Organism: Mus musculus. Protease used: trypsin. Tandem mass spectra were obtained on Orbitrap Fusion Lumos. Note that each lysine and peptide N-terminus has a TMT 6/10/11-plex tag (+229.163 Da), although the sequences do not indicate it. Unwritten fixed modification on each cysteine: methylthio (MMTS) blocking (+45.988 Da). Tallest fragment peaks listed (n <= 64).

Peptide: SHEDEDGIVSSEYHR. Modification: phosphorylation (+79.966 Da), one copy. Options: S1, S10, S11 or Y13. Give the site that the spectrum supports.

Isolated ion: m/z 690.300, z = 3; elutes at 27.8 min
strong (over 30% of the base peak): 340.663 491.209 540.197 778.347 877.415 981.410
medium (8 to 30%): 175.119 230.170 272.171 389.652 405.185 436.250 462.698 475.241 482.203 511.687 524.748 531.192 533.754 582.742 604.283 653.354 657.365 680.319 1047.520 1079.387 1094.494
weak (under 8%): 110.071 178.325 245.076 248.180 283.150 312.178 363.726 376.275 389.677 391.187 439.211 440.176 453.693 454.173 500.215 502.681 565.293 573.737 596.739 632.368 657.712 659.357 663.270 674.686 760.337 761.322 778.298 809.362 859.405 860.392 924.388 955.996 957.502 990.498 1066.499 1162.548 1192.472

The peptide is S(+79.97)HEDEDGIVSSEYHR; the site is S1. Take b7++ at 540.197, y6 at 778.347 and y7 at 877.415: this evidence fits S1 and not S10. Evidence: b7++ at 540.197, y6 at 778.347 and y7 at 877.415. Fits S1. Does not fit S11. Checked against b7++ at 540.197, y6 at 778.347 and y7 at 877.415: S1 fits, no fit for Y13.

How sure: 0.99
Peak assignments:
110.071 imm. H
175.119 y1
230.170 intact tag
245.076 int ED
283.150 b3-H3PO4++
312.178 y2
340.663 b4-H3PO4++
389.652 b4++
389.677 y6++
405.185 b5-H3PO4++
436.250 b2-H3PO4
439.211 y7++
454.173 b5++
462.698 b6-H3PO4++
475.241 y3
491.209 b7-H3PO4++
502.681 b6-H2O++
511.687 b6++
531.192 b7-H2O++
540.197 b7++
565.293 b3-H3PO4
596.739 b8++
604.283 y4
663.270 b3
680.319 b4-H3PO4
760.337 y6-H2O
761.322 y6-NH3
778.298 b4
778.347 y6
809.362 b5-H3PO4
859.405 y7-H2O
860.392 y7-NH3
877.415 y7
924.388 b6-H3PO4
981.410 b7-H3PO4
990.498 y8
1047.520 y9
1079.387 b7
1094.494 b8-H3PO4
1162.548 y10
1192.472 b8